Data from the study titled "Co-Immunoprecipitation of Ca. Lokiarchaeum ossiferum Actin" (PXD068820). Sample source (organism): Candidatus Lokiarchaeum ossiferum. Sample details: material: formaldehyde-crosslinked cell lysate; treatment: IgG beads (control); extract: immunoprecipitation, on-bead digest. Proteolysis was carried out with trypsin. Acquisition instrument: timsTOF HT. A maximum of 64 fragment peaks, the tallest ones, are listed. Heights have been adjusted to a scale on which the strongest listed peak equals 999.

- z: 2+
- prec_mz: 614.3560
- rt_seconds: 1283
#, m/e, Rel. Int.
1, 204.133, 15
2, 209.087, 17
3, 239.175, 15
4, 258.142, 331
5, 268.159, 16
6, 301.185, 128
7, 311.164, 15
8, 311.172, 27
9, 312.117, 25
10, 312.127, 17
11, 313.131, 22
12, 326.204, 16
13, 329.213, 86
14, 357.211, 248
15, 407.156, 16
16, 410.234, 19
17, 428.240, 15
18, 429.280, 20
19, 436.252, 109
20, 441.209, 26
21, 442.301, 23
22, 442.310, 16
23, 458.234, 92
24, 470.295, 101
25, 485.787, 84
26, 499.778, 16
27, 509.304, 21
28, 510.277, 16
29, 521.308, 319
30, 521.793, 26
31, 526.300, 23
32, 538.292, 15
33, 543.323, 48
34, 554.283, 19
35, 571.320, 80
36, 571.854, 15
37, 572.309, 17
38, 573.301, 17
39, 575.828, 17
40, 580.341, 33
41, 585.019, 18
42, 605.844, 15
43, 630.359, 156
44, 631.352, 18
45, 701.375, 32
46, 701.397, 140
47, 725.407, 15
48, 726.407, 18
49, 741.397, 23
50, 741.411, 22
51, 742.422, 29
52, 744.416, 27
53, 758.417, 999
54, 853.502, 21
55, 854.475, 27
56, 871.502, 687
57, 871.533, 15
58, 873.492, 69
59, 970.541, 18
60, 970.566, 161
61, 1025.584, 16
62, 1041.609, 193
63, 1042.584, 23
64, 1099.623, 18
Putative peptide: SVAVIGASNKPGK, probability 99%
Modified residues: none
Formula: C53H94N16O17
Error: -0.7 ppm
Intensity explained: 79%
Fragment ions: y2+ at 204.13, b3+ at 258.14, y3+ at 301.19, b4+ at 357.21, y4+ at 429.28, y9++ at 436.25, a5+ at 442.30, b5+ at 470.30, y10++ at 485.79, b6-H2O+ at 509.30, y11++ at 521.31, y5-NH3+ at 526.30, y5+ at 543.32, b7-H2O+ at 580.34, precursor-NH3++ at 605.84, y6+ at 630.36, y7+ at 701.40, y8-NH3+ at 741.40, y8+ at 758.42, y9-H2O+ at 853.50, y9-NH3+ at 854.48, y9+ at 871.50, y10+ at 970.57, y11+ at 1041.61